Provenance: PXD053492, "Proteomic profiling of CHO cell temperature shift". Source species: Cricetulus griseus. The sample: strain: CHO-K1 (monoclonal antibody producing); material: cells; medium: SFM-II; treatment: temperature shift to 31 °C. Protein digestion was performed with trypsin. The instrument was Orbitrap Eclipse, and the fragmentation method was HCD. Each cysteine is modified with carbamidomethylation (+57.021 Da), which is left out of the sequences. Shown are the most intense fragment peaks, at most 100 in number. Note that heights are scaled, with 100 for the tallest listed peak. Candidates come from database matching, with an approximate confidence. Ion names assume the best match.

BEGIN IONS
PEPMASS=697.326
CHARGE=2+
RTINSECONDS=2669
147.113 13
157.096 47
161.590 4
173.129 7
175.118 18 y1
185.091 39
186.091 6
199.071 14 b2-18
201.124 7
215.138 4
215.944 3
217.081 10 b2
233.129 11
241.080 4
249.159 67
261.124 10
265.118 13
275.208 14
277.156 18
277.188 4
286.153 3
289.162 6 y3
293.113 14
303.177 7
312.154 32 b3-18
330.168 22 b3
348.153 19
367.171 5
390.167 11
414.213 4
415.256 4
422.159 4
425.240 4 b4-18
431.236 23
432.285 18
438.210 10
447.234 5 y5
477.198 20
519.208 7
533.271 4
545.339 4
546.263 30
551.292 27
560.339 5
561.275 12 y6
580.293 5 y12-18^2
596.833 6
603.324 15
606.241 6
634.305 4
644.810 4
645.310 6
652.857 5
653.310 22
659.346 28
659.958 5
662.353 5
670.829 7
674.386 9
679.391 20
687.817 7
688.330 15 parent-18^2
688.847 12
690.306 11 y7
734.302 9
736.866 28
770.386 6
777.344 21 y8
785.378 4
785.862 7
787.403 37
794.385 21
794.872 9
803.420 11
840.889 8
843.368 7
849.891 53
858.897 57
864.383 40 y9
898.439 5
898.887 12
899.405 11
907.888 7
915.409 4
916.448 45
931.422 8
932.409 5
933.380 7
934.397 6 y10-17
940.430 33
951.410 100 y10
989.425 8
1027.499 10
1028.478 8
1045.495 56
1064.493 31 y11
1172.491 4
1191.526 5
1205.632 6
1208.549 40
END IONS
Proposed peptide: ESLLSSSENGTGGR (99%)
Modifications: none
Monoisotopic mass: 1392.6481 Da
Matched intensity: 23%
Cleavages seen: 10 of 13
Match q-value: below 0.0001
Residues whose order the peaks leave open: E1-S2, G10-T11
Probable second peptide in the scan: SPYEEQLDQQR, 2+, precursor 696.82. Ions: b2 185.091, y2 303.177, b3 348.153, y3 431.236, b4 477.198, y4 546.263, b5 606.241, y5 659.346, b6 734.302, y6 787.403, y7 916.448, y8 1045.495, y9 1208.549